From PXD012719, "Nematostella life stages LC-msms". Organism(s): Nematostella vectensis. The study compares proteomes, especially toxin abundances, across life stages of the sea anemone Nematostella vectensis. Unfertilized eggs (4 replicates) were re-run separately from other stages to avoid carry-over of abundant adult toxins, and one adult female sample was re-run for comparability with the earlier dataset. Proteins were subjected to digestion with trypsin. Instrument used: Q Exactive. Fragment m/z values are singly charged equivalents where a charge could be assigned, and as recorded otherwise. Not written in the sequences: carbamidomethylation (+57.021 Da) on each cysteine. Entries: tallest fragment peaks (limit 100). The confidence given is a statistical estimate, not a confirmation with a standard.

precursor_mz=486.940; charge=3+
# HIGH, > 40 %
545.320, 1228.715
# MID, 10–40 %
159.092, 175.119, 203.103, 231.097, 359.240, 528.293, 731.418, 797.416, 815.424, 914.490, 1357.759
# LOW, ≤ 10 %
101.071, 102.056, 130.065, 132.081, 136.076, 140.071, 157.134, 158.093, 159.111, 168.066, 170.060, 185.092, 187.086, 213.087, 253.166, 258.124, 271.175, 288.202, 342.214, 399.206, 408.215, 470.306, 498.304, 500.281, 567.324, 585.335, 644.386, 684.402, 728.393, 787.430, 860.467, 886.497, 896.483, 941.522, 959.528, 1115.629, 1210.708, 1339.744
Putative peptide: TELRVESVWALR [99%]
Molecular formula: C65H107N19O19
Calculated mass: 1457.7991 Da
Matched intensity: 90%
Bonds covered: 11 of 11
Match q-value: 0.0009
Protein: Vitellogenin (NEMVEDRAFT_v1g205229, A7S177)
Position in protein: 592-603
Species: Nematostella vectensis
Neutral mass: 1457.798 Da
Assigned peaks: [(102.056, "imm. E"), (158.093, "y1-NH3"), (159.092, "imm. W"), (175.119, "y1"), (203.103, "a2"), (213.087, "b2-H2O"), (231.097, "b2"), (258.124, "WA internal"), (271.175, "y2-NH3"), (288.202, "y2"), (342.214, "y3-NH3"), (359.240, "y3"), (399.206, "b7-H2O^2"), (408.215, "b7^2"), (498.304, "ELRV internal"), (500.281, "b4"), (528.293, "y4-NH3"), (545.320, "y4"), (644.386, "y5"), (728.393, "b6"), (731.418, "y6"), (787.430, "a7"), (797.416, "b7-H2O"), (815.424, "b7"), (860.467, "y7"), (886.497, "a8"), (896.483, "b8-H2O"), (914.490, "b8"), (941.522, "y8-H2O"), (959.528, "y8"), (1115.629, "y9"), (1210.708, "y10-H2O"), (1228.715, "y10"), (1339.744, "y11-H2O"), (1357.759, "y11")]